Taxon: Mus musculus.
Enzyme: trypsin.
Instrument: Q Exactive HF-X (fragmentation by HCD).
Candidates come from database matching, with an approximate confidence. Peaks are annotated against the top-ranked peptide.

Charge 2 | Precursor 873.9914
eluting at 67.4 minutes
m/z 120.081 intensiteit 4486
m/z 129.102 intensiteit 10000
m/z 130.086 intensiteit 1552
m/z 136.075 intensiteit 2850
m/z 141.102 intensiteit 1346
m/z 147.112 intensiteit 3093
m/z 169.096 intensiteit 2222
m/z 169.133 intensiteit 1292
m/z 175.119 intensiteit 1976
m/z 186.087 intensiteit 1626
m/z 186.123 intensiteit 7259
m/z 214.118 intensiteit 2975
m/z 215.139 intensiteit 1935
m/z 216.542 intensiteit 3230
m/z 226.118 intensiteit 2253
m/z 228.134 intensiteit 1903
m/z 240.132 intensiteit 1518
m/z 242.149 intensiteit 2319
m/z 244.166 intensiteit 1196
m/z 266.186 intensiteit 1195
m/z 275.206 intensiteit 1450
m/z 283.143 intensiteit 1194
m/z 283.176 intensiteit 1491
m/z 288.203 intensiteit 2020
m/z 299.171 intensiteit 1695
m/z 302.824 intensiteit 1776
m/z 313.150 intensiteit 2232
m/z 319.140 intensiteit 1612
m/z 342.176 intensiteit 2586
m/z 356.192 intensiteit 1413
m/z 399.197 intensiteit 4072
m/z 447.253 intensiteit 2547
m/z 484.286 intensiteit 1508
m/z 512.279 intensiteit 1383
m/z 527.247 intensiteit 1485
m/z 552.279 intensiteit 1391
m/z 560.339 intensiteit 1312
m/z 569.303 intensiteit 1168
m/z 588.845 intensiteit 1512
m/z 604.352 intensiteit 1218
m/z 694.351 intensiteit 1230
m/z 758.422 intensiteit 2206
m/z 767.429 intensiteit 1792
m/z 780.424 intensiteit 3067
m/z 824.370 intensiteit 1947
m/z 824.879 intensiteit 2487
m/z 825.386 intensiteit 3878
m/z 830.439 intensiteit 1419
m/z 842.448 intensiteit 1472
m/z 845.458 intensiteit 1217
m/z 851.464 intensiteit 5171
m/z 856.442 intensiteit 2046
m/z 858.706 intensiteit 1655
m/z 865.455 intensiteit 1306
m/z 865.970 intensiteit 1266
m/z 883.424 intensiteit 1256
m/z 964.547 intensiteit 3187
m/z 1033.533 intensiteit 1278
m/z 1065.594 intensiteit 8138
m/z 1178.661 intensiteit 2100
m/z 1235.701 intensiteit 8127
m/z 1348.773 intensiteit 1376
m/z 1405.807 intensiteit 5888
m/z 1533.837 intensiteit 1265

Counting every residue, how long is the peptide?
17 residues.

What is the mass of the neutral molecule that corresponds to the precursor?
By the relation M = (m/z − 1.00728) × 2, M is 1745.968 Da.

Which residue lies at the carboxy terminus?
Lysine (K)

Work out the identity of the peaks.
129.102 (y1-H2O); 1065.594 (y10); 1235.701 (y12); 186.123 (a2); 1405.807 (y14); 851.464 (y8); 399.197 (b4); 964.547 (y9); 147.112 (y1); 780.424 (y7); 214.118 (b2); 136.075 (imm. Y); 342.176 (b3); 447.253 (y4); 242.149 (int IAG); 758.422 (y15-H2O++); 1178.661 (y11); 215.139 (int IT); 228.134 (int VQ); 767.429 (y15++); 299.171 (int QGL); 186.087 (int QG); 130.086 (y1-NH3); 484.286 (a5); 275.206 (y2); 356.192 (int QGLG); 552.279 (b6-NH3); 512.279 (b5); 1348.773 (y13); 560.339 (y5); 1533.837 (y15); 569.303 (b6)

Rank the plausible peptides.
NVQGLGITIAGYIGDKK
Reliability: 99%

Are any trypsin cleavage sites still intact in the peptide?
Count: 1. Location: after K16.

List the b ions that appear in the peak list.
b2, b3, b4, b5 and b6.